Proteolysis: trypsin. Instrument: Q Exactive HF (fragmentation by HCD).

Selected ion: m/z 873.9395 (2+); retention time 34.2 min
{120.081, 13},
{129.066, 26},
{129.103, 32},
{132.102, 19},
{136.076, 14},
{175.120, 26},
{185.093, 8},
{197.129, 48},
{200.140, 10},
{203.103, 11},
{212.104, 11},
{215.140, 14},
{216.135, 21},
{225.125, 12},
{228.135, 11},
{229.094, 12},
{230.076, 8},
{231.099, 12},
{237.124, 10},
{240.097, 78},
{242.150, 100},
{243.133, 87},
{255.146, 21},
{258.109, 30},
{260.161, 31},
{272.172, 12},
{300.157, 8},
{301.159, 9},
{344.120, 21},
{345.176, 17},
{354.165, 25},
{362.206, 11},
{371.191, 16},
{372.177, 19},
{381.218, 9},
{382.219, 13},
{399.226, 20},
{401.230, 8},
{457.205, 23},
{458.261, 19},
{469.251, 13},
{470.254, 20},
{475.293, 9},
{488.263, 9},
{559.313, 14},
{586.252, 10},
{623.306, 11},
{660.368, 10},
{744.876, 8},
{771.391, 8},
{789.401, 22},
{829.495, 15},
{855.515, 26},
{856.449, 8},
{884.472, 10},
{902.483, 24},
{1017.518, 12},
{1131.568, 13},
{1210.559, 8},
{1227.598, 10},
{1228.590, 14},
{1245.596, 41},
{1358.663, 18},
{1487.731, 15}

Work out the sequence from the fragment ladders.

Neutral precursor mass: 1745.864 Da, from m/z 873.9395 at charge 2+.

Stepping through the b ions from the N-terminus, beginning from a proton (1.007):
b2 216.135: +215.128 = maybe K + S; order not shown
b3 345.176: +129.041 = E
b4 458.261: +113.085 = L/I
b5 559.313: +101.052 = T
b6 660.368: +101.055 = T
b7 789.401: +129.033 = E
b8 902.483: +113.082 = L/I
b9 1017.518: +115.035 = D
b10 1131.568: +114.050 = N
b11 1245.596: +114.028 = N
b12 1358.663: +113.067 = L/I
Last b ion to whole peptide (MH+, less water): 370.20 = an unresolved gap

The steps fix {215.128}ELTTELDNNL{370.20}, where a mass stands for residues that they leave open. Read L as L or I.

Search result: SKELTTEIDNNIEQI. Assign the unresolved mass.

215.128 Da is SK, whose residues add up to 215.127.
370.20 Da is EQI, whose residues add up to 370.185.
Whole peptide: calculated 1745.868 Da, measured 1745.864.

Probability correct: 0.99
Interpreted peaks:
ion	m/z
y1 +I	132.102
y2 +Q	260.161
b2 +SK	216.135
b3 +E	345.176
b4 +L	458.261
b5 +T	559.313
b6 +T	660.368
b7 +E	789.401
b8 +I	902.483
b9 +D	1017.518
b10 +N	1131.568
b11 +N	1245.596
b11 2+	623.306
b12 +I	1358.663
b13 +E	1487.731
y2-H2O	242.150
y2-NH3	243.133
y3-H2O	371.191
y3-NH3	372.177
b7-H2O	771.391
b8-H2O	884.472
b11-H2O	1227.598
b11-NH3	1228.590
int. DNN	344.120
int. IDNN	457.205